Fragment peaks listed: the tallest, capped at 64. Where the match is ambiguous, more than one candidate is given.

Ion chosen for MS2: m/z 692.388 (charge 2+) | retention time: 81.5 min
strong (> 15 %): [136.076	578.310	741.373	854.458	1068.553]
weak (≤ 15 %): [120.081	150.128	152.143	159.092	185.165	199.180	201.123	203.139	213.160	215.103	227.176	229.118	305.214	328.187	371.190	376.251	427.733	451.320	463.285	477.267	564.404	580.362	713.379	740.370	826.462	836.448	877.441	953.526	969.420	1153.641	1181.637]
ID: [TMTpro]-ASDYLVDLIA (99%)
Modified residues: a TMTpro tag on the N-terminus; Molecular formula: C57[13C]7H103N11[15N]2O20; Calculated monoisotopic mass: 1382.7618 Da; Explained intensity: 89%; Backbone bonds with an ion: 8 of 9; Taxon: Mus musculus; Termini: one end was not made by the enzyme; Residues whose order the peaks leave open: I9-A10
Annotation: 203.139 [y2], 376.251 [b1], 463.285 [b2], 578.310 [b3], 741.373 [b4], 854.458 [b5], 953.526 [b6], 1068.553 [b7], 1181.637 [b8], 836.448 [b5-H2O], 713.379 [a4], 826.462 [a5], 1153.641 [a8], 185.165 [internal LV-CO], 199.180 [internal LI-CO], 201.123 [internal DL-CO], 213.160 [internal LV], 215.103 [internal VD], 227.176 [internal LI], 229.118 [internal DL], 328.187 [internal LVD], 136.076 [imm Y], 305.214 [whole tag]

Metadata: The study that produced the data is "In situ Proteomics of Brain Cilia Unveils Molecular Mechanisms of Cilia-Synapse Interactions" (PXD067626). Taxonomy: Mus musculus. Conditions of this sample: extract: streptavidin-enriched biotinylated proteins; fraction: fraction 5. The enzyme used for digestion was trypsin. The method of fragmentation was HCD.